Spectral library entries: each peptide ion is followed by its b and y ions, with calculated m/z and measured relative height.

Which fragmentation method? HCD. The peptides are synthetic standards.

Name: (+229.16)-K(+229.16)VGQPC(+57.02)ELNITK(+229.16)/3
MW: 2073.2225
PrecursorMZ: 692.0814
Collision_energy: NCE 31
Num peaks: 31
294.218 7 b1++
343.752 8 b2++
372.263 11 b3++
376.276 28 y1
409.271 1 y5++
436.292 84 b4++
477.323 94 y2
484.818 5 b5++
564.834 28 b6++
587.428 9 b1
590.407 38 y3
602.334 24 y8++
629.355 100 b7++
685.897 63 b8++
704.450 64 y4
742.918 74 b9++
744.408 7 y11++
799.460 29 b10++
817.534 33 y5
849.984 7 b11++
871.577 47 b4
946.577 17 y6
1106.608 7 y7
1128.660 2 b6
1203.661 29 y8
1257.703 5 b7
1331.719 2 y9
1370.787 3 b8
1388.740 3 y10
1484.830 3 b9
1487.809 2 y11

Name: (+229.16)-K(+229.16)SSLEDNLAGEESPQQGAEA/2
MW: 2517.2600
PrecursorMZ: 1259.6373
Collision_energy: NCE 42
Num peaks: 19
219.098 4 y2
290.135 2 y3
475.215 11 y5
587.428 100 b1
674.460 33 b2
700.326 9 y7
737.419 31 b10++
761.492 38 b3
801.941 24 b11++
866.462 9 b12++
874.576 24 b4
909.978 4 b13++
1003.619 31 b5
1118.646 89 b6
1232.689 71 b7
1345.773 22 b8
1416.810 9 b9
1473.831 4 b10
1602.874 4 b11

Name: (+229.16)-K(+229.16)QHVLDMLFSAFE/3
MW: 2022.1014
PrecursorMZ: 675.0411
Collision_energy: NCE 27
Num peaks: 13
148.060 17 y1
295.129 76 y2
366.166 5 y3
453.198 4 y4
476.311 4 b4++
532.853 5 b5++
590.366 20 b6++
655.886 38 b7++
712.428 100 b8++
785.963 50 b9++
829.479 41 b10++
864.997 74 b11++
938.531 9 b12++

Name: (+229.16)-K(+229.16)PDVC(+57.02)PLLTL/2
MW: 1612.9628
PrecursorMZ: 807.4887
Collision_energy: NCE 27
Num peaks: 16
233.150 5 y2
346.234 2 y3
529.807 15 b5++
556.370 9 y5
578.333 7 b6++
587.428 9 b1
634.875 71 b7++
691.418 100 b8++
716.401 2 y6
741.941 40 b9++
799.508 9 b3
898.576 2 b4
1027.549 2 y9
1058.607 6 b5
1268.744 2 b7
1381.828 1 b8

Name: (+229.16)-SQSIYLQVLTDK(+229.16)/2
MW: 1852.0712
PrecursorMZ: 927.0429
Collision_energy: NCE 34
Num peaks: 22
317.202 16 b1
376.276 100 y1
445.261 19 b2
491.303 18 y2
532.293 34 b3
592.350 32 y3
645.377 45 b4
705.434 33 y4
804.503 23 y5
808.440 52 b5
921.524 39 b6
932.561 26 y6
1045.646 20 y7
1049.583 34 b7
1148.651 29 b8
1208.709 32 y8
1261.735 16 b9
1321.793 8 y9
1362.783 4 b10
1408.825 9 y10
1477.810 22 b11
1536.883 3 y11

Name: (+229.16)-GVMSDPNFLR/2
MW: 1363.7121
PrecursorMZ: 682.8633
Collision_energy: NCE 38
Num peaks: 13
175.119 18 y1
287.192 8 b1
288.203 2 y2
386.260 11 b2
435.271 2 y3
517.301 7 b3
604.333 6 b4
646.367 100 y5
719.360 61 b5
930.455 6 b7
979.467 1 y8
1077.524 2 b8
1078.535 1 y9

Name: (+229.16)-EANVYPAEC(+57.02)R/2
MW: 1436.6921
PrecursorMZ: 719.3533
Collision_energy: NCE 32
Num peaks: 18
175.119 28 y1
335.150 87 y2
359.213 41 b1
430.250 20 b2
464.192 2 y3
535.229 2 y4
544.293 41 b3
632.282 40 y5
643.361 73 b4
795.345 33 y6
806.425 100 b5
894.414 15 y7
903.477 2 b6
974.514 16 b7
1008.457 22 y8
1079.494 44 y9
1103.557 38 b8
1263.588 10 b9

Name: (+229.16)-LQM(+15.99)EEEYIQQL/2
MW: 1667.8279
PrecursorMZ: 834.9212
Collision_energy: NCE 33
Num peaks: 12
132.102 8 y1
260.160 21 y2
343.254 5 b1
388.219 7 y3
471.313 12 b2
618.348 12 b3
747.391 15 b4
876.433 23 b5
1005.476 100 b6
1168.539 100 b7
1281.623 46 b8
1409.682 20 b9

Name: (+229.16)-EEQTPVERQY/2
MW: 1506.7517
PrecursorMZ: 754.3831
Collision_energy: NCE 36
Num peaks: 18
182.081 5 y1
310.140 9 y2
359.213 45 b1
466.241 49 y3
488.255 53 b2
595.283 9 y4
599.817 68 b8++
616.314 62 b3
663.846 20 b9++
694.352 5 y5
717.362 100 b4
791.405 49 y6
814.414 5 b5
892.452 16 y7
913.483 30 b6
1020.511 23 y8
1042.525 25 b7
1149.553 32 y9

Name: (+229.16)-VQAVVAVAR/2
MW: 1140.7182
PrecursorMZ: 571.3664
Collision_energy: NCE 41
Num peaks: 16
175.119 99 y1
246.156 14 y2
329.239 44 b1
343.221 3 y7++
345.224 8 y3
416.262 13 y4
457.297 40 b2
515.330 13 y5
528.334 81 b3
614.398 12 y6
627.403 100 b4
685.436 20 y7
726.471 65 b5
797.508 56 b6
813.494 40 y8
896.577 7 b7

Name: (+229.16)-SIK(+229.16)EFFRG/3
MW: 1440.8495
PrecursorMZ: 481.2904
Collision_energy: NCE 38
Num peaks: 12
232.140 5 y2
317.202 13 b1
379.209 4 y3
394.276 28 b3++
430.286 7 b2
458.797 100 b4++
506.793 12 y6++
526.277 22 y4
532.331 74 b5++
563.335 19 y7++
605.865 30 b6++
655.320 10 y5

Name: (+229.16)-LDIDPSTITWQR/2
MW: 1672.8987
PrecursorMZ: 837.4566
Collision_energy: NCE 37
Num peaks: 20
175.119 21 y1
303.178 4 y2
343.254 15 b1
458.281 57 b2
489.257 4 y3
571.365 9 b3
590.305 4 y4
686.392 82 b4
703.389 3 y5
804.436 2 y6
870.477 4 b6
891.468 2 y7
971.525 12 b7
988.521 100 y8
1084.609 3 b8
1103.548 4 y9
1185.656 3 b9
1216.632 6 y10
1331.659 4 y11
1499.794 2 b11

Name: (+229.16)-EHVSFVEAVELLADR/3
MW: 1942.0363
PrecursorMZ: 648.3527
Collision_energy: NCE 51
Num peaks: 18
175.119 59 y1
290.146 4 y2
298.174 100 b3++
341.690 67 b4++
359.213 2 b1
361.183 8 y3
415.224 11 b5++
464.758 3 b6++
474.267 10 y4
529.279 3 b7++
587.351 17 y5
595.340 33 b3
682.372 21 b4
716.394 11 y6
815.462 6 y7
829.441 4 b5
886.499 5 y8
1015.542 5 y9